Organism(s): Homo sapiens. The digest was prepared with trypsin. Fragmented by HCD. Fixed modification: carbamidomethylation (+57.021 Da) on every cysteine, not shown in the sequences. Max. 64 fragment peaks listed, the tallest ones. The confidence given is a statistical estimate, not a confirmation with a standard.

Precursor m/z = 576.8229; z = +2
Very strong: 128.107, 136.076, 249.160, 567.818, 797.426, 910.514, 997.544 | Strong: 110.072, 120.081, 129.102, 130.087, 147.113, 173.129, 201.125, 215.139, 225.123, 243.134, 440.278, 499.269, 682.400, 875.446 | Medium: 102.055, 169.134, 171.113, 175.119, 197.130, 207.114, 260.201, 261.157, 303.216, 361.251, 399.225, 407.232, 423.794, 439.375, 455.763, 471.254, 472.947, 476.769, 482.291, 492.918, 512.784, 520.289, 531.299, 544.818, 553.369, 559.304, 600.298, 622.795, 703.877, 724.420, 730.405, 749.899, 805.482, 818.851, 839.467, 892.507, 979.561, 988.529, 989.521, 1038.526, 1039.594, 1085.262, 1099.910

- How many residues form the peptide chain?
  It has 9 residues.

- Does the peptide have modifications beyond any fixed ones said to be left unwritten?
  Yes, namely acetylation on the N-terminus.

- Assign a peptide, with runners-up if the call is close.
  (ac)-LSLDELHRK
Confidence: 99%

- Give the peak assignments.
  102.055: immonium E, 110.072: immonium H, 128.107: a1, 129.102: y1-18, 130.087: y1-17, 147.113: y1, 173.129: int SL-28, 201.125: int SL, 215.139: a2, 225.123: b2-18, 243.134: b2, 303.216: y2, 440.278: y3, 455.763: y7^2, 471.254: b4, 499.269: y8^2, 567.818: precursor-18^2, 600.298: b5, 682.400: y5, 797.426: y6, 892.507: y7-18, 910.514: y7, 988.529: b8-18, 989.521: b8-17, 997.544: y8